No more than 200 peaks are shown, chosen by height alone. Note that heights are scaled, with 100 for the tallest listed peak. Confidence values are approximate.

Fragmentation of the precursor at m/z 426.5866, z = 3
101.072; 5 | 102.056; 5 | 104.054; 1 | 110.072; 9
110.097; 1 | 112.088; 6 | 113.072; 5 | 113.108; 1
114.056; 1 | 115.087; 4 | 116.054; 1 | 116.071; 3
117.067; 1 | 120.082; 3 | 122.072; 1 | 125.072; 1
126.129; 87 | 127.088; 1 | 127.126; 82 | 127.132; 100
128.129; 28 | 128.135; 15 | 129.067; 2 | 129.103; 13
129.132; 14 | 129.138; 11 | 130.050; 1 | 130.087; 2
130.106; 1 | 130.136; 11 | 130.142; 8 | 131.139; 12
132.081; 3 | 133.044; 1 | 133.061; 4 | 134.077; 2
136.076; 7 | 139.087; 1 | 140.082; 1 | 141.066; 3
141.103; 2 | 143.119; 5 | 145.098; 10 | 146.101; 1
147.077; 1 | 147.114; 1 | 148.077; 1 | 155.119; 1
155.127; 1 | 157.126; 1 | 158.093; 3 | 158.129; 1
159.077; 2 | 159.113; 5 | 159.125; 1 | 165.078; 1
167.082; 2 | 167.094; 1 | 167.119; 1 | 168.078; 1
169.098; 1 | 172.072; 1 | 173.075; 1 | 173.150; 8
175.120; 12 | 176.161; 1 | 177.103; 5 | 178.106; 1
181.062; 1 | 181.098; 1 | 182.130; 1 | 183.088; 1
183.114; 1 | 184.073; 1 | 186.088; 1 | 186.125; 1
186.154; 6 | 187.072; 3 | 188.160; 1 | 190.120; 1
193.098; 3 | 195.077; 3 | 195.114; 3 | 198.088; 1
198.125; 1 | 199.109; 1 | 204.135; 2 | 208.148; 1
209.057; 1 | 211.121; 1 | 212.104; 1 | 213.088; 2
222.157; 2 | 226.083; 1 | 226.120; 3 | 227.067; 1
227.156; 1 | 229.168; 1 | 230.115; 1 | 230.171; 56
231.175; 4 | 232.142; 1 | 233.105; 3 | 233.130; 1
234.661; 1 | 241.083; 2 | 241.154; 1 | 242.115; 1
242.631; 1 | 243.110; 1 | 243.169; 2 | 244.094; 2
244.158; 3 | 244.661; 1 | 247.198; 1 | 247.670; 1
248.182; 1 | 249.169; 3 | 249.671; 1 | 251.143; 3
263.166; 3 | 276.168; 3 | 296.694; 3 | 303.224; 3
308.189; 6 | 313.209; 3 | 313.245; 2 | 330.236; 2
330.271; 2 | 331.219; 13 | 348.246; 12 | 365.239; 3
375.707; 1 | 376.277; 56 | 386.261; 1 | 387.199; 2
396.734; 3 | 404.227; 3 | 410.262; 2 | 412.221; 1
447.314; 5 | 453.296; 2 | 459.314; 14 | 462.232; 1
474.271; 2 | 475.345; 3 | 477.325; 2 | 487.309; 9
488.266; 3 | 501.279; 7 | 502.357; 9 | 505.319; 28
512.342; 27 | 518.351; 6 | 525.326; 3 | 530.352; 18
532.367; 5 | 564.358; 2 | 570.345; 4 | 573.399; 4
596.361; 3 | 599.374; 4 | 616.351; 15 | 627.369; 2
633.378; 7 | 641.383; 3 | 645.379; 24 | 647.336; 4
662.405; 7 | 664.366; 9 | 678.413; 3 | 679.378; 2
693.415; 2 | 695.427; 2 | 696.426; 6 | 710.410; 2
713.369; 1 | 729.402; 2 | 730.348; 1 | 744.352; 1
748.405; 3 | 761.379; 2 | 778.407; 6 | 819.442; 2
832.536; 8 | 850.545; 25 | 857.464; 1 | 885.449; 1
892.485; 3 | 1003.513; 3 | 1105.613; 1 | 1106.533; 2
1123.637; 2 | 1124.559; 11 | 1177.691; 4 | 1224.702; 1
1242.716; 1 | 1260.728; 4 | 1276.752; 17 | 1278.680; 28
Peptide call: TK(tmt)ADQEK(tmt) (0.98)
Mods: a TMT 6/10/11-plex tag on K2 and a TMT 6/10/11-plex tag on K7; Chemical formula: C49[13C]8H98N12[15N]2O18; Mass error: -1.0 ppm; Matched intensity: 57%; Backbone bonds with an ion: 5 of 6; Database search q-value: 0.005; Protein match: Elongation factor G (fusA, Q0K611); Residues: 424-430; Taxon: Cupriavidus necator; Observed mass: 1276.738 Da
Matched peaks:
376.28 → y1
505.32 → y2
633.38 → y3
748.41 → y4
819.44 → y5
459.31 → b2
530.35 → b3
645.38 → b4
487.31 → y2-H2O
244.16 → y2-H2O++
616.35 → y3-NH3
308.19 → y3-H2O++
512.34 → b3-H2O
627.37 → b4-H2O
885.45 → b6-NH3
502.36 → a3
101.07 → immonium Q
102.06 → immonium E
230.17 → cleaved tag
126.13 → reporter ion
127.13 → reporter ion
127.13 → reporter ion
128.13 → reporter ion
128.14 → reporter ion
129.13 → reporter ion
129.14 → reporter ion
130.14 → reporter ion
130.14 → reporter ion
131.14 → reporter ion
231.18 → cleaved tag 13C
244.66 → y2-H2O++ 13C

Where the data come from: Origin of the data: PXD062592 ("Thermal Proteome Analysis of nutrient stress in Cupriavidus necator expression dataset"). Sample species: Cupriavidus necator H16. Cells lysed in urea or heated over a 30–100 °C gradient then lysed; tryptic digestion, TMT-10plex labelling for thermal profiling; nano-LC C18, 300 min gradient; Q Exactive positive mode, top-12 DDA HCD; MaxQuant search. Proteolysis: trypsin. Instrument for these spectra: Q Exactive. Peaks come from MaxQuant's processed lists, in which most multiply charged fragments are given as 1+.